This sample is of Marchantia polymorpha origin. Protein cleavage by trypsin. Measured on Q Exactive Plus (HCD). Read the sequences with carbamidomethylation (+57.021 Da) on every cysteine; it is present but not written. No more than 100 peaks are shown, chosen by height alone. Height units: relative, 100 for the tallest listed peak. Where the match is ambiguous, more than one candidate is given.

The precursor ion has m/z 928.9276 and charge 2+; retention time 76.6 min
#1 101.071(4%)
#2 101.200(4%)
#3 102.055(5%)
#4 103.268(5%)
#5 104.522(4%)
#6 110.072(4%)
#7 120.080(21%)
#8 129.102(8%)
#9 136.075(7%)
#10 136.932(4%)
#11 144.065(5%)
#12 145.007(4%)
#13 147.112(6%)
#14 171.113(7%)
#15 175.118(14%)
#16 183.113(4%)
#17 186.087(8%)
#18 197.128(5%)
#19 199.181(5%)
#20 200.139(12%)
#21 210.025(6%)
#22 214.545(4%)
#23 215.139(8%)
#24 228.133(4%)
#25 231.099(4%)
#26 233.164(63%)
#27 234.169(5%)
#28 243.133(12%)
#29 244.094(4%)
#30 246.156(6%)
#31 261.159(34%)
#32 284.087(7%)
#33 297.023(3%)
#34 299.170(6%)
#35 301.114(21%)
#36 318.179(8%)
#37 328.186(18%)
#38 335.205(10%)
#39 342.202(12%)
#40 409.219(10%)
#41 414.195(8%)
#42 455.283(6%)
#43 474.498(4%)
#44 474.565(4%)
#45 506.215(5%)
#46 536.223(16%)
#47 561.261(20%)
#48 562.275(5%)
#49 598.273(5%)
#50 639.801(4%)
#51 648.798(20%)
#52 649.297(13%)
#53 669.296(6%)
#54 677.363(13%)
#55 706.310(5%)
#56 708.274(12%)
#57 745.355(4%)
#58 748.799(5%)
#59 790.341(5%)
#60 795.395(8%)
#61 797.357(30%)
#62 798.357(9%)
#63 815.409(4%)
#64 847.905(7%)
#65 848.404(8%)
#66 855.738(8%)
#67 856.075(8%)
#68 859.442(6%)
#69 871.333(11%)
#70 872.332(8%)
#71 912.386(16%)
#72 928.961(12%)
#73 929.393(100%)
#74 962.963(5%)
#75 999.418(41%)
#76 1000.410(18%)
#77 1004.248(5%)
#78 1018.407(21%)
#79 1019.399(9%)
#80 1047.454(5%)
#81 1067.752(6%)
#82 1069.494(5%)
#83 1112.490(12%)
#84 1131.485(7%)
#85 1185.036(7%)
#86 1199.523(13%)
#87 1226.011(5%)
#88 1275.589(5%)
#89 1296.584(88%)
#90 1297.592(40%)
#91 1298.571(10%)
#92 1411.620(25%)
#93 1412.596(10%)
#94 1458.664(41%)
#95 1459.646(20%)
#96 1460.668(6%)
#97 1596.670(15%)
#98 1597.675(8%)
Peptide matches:
  FIGQDPSISDGAMEYAR (prob. 99%)
Mods: none; Formula: C80H121N21O28S; Theoretical neutral mass: 1855.8411 Da; Share of listed intensity explained: 50%; Bonds covered: 13 of 16; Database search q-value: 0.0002; Source protein: Protein DETOXIFICATION (AXG93_399s1040, A0A176WKX0); Position in protein: 157-173; Taxon: Marchantia polymorpha; Measured neutral mass: 1855.841 Da
Fragment assignments: y1 (175.118), y2 (246.156), y3 (409.219), y5 (669.296), y7 (797.357), y8 (912.386), y9 (999.418), y10 (1112.490), y11 (1199.523), y12 (1296.584), y12^2 (648.798), y13 (1411.620), y13^2 (706.310), y15 (1596.670), b2 (261.159), b3 (318.179), b5 (561.261), b7 (745.355), y12-H2O^2 (639.801), y15-NH3^2 (790.341), a2 (233.164), internal IG (171.113), internal GQ (186.087), internal QD (244.094), internal IGQ (299.170), internal GQD (301.114), internal IGQD (414.195), imm Q (101.071), imm E (102.055), imm F (120.080), imm Y (136.075), a2 M+1 (234.169), y12^2 M+1 (649.297), y7 M+1 (798.357), y12 M+1 (1297.592), y15 M+1 (1597.675)